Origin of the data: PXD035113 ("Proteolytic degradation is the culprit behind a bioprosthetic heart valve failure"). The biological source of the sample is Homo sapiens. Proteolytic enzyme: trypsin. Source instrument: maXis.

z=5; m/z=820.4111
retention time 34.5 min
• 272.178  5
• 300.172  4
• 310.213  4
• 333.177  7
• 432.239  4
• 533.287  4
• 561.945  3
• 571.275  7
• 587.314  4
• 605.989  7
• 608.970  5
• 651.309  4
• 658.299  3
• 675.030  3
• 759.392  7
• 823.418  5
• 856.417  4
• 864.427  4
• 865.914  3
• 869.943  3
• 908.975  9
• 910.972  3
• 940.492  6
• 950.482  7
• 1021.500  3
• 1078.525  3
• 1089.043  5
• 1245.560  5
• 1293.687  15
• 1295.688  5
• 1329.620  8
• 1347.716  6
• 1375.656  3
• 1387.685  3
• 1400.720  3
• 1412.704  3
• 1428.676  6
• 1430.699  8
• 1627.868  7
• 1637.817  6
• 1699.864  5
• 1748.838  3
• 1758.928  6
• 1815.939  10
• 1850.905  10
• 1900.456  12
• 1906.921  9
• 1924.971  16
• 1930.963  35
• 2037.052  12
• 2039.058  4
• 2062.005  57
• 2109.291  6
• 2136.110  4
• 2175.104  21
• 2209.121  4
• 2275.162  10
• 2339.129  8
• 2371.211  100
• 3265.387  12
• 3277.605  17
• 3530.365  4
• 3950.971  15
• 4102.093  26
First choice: WLVGEM(+15.99)HCQKIACVLPVLMDGIQSHPQKPFYTVGEK (likely); alternatively WLVGEMH(+15.99)CQKIACVLPVLMDGIQSHPQKPFYTVGEK (long shot)
From protein: Complement component C7 (C7, P10643); Position in protein: 619-654; Taxon: Homo sapiens; Neutral mass: 4097.019 Da
Peak labels for the first candidate:
• 272.178  5 = a2
• 300.172  4 = b2
• 310.213  4 = int. VLP
• 333.177  7 = y3
• 432.239  4 = y4
• 533.287  4 = y5
• 561.945  3 = ?
• 571.275  7 = ?
• 587.314  4 = ?
• 605.989  7 = y16^3
• 608.970  5 = b16^3
• 651.309  4 = ?
• 658.299  3 = ?
• 675.030  3 = ?
• 759.392  7 = y13^2
• 823.418  5 = y14^2
• 856.417  4 = ?
• 864.427  4 = b15^2
• 865.914  3 = ?
• 869.943  3 = ?
• 908.975  9 = ?
• 910.972  3 = ?
• 940.492  6 = y8
• 950.482  7 = ?
• 1021.500  3 = ?
• 1078.525  3 = ?
• 1089.043  5 = ?
• 1245.560  5 = ?
• 1293.687  15 = y11
• 1295.688  5 = ?
• 1329.620  8 = ?
• 1347.716  6 = ?
• 1375.656  3 = ?
• 1387.685  3 = ?
• 1400.720  3 = ?
• 1412.704  3 = b12
• 1428.676  6 = ?
• 1430.699  8 = ?
• 1627.868  7 = ?
• 1637.817  6 = ?
• 1699.864  5 = ?
• 1748.838  3 = y31-NH3^2
• 1758.928  6 = y15
• 1815.939  10 = y16
• 1850.905  10 = ?
• 1900.456  12 = ?
• 1906.921  9 = b17-NH3
• 1924.971  16 = ?
• 1930.963  35 = y17
• 2037.052  12 = b18
• 2039.058  4 = ?
• 2062.005  57 = y18
• 2109.291  6 = ?
• 2136.110  4 = ?
• 2175.104  21 = y19
• 2209.121  4 = ?
• 2275.162  10 = ?
• 2339.129  8 = ?
• 2371.211  100 = y21
• 3265.387  12 = ?
• 3277.605  17 = ?
• 3530.365  4 = ?
• 3950.971  15 = ?
• 4102.093  26 = ?